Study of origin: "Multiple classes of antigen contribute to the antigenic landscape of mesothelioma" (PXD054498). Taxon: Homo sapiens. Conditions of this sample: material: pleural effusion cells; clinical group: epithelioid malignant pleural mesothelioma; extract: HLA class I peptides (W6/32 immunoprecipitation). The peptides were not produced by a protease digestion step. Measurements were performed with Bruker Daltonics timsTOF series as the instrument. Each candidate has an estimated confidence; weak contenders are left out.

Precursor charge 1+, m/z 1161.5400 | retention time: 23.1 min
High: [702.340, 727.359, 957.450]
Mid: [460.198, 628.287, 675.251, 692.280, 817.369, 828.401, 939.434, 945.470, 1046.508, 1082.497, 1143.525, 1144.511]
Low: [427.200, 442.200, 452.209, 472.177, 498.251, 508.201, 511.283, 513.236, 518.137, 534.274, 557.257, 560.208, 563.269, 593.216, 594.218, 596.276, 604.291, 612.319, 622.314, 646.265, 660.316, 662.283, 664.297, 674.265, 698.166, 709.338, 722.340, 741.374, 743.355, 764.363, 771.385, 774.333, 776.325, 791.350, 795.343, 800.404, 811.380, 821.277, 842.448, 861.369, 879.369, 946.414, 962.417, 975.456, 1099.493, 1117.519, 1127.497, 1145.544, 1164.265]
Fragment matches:
702.340 y6
817.369 y7
945.470 y8
1046.508 y9
460.198 b4
557.257 b5
628.287 b6
727.359 b7
828.401 b8
957.450 b9
709.338 b7-18
811.380 b8-17
939.434 b9-18
800.404 a8
1143.525 p-18
1144.511 p-17
498.251 PAVTE internal
Call: DTKDPAVTEW
ID confidence: 99%
Formula: C51H76N12O19
Protein: Toll-like receptor 7 (TLR7, Q9NYK1)
Protein's organism: Homo sapiens
Neutral mass: 1160.533 Da